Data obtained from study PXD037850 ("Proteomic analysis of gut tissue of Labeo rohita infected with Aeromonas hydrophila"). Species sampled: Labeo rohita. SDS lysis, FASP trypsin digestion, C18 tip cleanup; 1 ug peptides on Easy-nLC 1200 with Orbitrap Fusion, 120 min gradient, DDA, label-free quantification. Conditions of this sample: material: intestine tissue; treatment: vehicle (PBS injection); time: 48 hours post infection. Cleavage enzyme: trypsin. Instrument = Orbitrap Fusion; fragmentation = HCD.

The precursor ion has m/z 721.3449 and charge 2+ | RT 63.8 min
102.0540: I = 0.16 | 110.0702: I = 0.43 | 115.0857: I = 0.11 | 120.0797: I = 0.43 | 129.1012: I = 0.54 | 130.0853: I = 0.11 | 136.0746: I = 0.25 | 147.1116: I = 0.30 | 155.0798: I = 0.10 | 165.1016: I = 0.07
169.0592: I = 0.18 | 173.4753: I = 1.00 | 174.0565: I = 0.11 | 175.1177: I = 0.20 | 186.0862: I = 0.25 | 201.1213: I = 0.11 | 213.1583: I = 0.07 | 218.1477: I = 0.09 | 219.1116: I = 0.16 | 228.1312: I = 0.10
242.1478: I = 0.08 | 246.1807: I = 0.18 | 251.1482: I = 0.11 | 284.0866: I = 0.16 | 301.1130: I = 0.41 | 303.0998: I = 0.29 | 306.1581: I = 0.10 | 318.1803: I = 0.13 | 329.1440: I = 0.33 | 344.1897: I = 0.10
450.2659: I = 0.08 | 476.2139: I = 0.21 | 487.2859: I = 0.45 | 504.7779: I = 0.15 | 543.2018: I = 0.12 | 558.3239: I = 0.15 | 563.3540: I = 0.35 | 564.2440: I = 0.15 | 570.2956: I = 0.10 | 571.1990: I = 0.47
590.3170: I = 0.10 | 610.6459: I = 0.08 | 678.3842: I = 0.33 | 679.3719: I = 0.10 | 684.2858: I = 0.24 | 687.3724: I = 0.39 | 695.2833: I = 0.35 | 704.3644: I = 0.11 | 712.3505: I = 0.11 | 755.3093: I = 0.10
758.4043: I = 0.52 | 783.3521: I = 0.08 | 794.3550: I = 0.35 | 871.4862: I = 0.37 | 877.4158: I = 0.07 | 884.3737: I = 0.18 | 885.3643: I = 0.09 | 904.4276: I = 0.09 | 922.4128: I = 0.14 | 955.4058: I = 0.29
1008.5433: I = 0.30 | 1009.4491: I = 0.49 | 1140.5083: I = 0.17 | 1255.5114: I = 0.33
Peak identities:
102.0540	Imm-E
110.0702	Imm-H
129.1012	y1-H2O
130.0853	y1-NH3
147.1116	y1
174.0565	b1
246.1807	y2
303.0998	b2
344.1897	y7(2+)
487.2859	y5
504.7779	y10(2+)
543.2018	a4
558.3239	y6
570.2956	y11(2+)
571.1990	b4
684.2858	b5
687.3724	y7
712.3505	parent-H2O(2+)
755.3093	b6
758.4043	y8
871.4862	y9
884.3737	b7
955.4058	b8
1008.5433	y10
Proposed sequence: (+42.01)-MEMHLAEAPGSVK (confidence 99%)
Cleavages seen: 10 of 12; From protein: Junction plakoglobin-like protein (ROHU_022146, A0A498L5X3); Precursor neutral mass: 1440.675 Da; Order not shown by the fragments: P9-S11
Probably co-isolated: GQDMSQVMEEMR (2+, m/z 720.80): y1 175.1177, b2 186.0862, b3 301.1130, y2 306.1581, y4 564.2440, y5 695.2833, y6 794.3550, y7 922.4128, y10 1255.5114